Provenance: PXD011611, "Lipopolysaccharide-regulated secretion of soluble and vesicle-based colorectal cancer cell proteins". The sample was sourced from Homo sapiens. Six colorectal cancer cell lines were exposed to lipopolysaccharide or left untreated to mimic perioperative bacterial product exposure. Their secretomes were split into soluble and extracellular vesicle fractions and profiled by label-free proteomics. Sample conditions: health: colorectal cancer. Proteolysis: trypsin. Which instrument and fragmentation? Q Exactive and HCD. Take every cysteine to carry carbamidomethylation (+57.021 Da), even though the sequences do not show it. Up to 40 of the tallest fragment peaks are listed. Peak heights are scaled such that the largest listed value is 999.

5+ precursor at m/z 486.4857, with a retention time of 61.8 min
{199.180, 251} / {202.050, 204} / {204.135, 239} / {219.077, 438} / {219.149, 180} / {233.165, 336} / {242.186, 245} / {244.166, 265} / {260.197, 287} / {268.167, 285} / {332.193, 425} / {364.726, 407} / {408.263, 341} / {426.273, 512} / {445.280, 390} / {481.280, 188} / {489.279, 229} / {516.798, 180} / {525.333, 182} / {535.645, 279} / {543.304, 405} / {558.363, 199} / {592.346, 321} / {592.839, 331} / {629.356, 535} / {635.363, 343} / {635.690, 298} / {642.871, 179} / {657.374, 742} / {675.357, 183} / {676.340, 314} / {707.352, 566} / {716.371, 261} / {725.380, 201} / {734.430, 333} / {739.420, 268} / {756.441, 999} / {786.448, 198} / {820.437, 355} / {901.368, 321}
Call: KLPSVEGLHAIVVSDRDGVPVIK [highly likely]
Mods: none | Monoisotopic mass: 2427.3849 Da | Bonds covered: 10 of 22 | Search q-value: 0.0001 | Source protein: Ragulator complex protein LAMTOR3 (LAMTOR3, Q9UHA4) | Order taken from the database: K1-L2, P3-S4, G7-L8, I11-V12, S14-V21, I22-K23
Peak labels: 426.273 b4; 543.304 y10++; 635.363 y18+++; 408.263 b4-H2O; 734.430 y14++; 592.839 y11++; 592.346 y17+++; 260.197 y2; 535.645 y15+++; 242.186 b2; 481.280 b9++; 525.333 b5; 516.798 b10++